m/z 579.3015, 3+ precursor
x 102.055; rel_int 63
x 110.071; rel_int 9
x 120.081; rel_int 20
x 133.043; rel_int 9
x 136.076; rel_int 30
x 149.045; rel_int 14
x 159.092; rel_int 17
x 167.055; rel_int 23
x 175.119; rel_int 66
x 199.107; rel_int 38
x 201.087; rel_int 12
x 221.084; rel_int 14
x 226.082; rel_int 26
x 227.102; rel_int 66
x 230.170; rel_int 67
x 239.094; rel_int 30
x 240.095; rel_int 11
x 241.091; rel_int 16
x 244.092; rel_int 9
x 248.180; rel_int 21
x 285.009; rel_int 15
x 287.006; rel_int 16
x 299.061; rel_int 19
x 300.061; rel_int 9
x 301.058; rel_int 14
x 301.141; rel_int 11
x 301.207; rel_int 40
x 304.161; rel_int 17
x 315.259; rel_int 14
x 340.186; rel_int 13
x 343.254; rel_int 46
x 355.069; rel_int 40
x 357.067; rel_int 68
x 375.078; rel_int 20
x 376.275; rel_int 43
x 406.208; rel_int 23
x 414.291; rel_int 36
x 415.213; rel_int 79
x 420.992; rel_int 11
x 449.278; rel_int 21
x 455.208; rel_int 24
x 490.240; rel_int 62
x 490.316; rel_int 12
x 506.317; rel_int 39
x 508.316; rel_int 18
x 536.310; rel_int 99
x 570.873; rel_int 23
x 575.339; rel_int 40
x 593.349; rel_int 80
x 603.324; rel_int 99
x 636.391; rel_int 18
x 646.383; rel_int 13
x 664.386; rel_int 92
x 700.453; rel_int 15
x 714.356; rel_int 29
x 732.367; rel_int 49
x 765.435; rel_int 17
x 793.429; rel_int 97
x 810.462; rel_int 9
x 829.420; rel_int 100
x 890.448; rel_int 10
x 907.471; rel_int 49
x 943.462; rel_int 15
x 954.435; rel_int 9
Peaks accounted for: 175.12 = y1 +R | 304.16 = y2 +E | 490.24 = y3 +W | 603.32 = y4 +I | 732.37 = y5 +E | 829.42 = y6 +P | 415.21 = y6++ | 943.46 = y7 +N | 343.25 = b1 +(tmt)-L | 506.32 = b2 +Y | 593.35 = b3 +S | 664.39 = b4 +A | 793.43 = b5 +E | 907.47 = b6 +N | 714.36 = y5-H2O | 406.21 = y6-H2O++ | 575.34 = b3-H2O | 890.45 = b6-NH3 | 315.26 = a1 | 636.39 = a4 | 765.44 = a5 | 199.11 = internal PE-CO | 201.09 = internal AE | 226.08 = internal EN-H2O | 227.10 = internal PE | 244.09 = internal EN | 340.19 = internal PEI | 102.06 = immonium E | 136.08 = immonium Y | 159.09 = immonium W | 230.17 = cleaved tag
Top hit: (tmt)-LYSAENPEIWER
How sure: very strong
Mods: a TMT 6/10/11-plex tag on the N-terminus
Molecular formula: C76[13C]4H119N18[15N]O24
Theoretical neutral mass: 1734.8780 Da
Precursor error: +2.7 ppm
Cleavages seen: 11 of 11

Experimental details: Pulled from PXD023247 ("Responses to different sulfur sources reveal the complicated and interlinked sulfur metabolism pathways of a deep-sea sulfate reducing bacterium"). Origin (species): Oceanidesulfovibrio marinus. Proteins were proteolysed with trypsin. MS2 spectra: HCD, acquired on Q Exactive Plus.